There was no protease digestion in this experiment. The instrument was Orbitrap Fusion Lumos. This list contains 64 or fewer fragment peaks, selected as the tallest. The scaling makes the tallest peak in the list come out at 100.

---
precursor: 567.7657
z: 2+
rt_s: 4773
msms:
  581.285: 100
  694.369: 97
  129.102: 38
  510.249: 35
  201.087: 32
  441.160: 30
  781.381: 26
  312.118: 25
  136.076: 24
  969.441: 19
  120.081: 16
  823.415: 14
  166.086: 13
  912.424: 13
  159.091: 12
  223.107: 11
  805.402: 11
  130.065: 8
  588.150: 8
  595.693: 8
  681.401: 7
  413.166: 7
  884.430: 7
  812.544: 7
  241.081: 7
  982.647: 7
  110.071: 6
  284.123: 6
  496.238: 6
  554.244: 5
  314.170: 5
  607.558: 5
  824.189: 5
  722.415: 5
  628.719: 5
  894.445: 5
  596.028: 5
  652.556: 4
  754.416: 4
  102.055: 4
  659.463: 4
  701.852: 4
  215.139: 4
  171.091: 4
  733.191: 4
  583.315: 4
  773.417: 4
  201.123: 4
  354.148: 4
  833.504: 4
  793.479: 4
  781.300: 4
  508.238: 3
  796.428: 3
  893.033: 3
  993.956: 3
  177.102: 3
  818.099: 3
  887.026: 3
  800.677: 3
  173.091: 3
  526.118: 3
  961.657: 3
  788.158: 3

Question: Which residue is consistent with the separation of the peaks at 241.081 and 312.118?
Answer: A difference of 71.037 is observed; it matches alanine (A), residue mass 71.037.

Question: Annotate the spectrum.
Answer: y5 (581.285), y6 (694.369), y4 (510.249), EA internal (201.087), b4 (441.160), b7 (781.381), b3 (312.118), b9 (969.441), imm F (120.081), y7 (823.415), y1 (166.086), b8 (912.424), y2 (223.107), y7-H2O (805.402), a4 (413.166), a8 (884.430), b2 (241.081), a3 (284.123), b5 (554.244), AEL internal (314.170), y8 (894.445), imm E (102.055), y3 (354.148), EA-CO internal (173.091)

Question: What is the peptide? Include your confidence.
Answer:
1) [Gln->pyro-Glu]-QEAELARMGF - almost certain

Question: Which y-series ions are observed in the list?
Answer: y1, y2, y3, y4, y5, y6, y7 and y8.

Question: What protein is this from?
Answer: Phosphatidylinositol-3,5-bisphosphate 3-phosphatase MTMR4 (MTMR4, Q9NYA4), residues 159 to 168.

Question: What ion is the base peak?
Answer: The annotation at m/z 581.285 is y5, which stands for the last 5 residues (ARMGF), charge 1+.

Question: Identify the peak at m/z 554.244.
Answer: m/z 554.244: b5, the first 5 residues (QEAEL), charge 1+.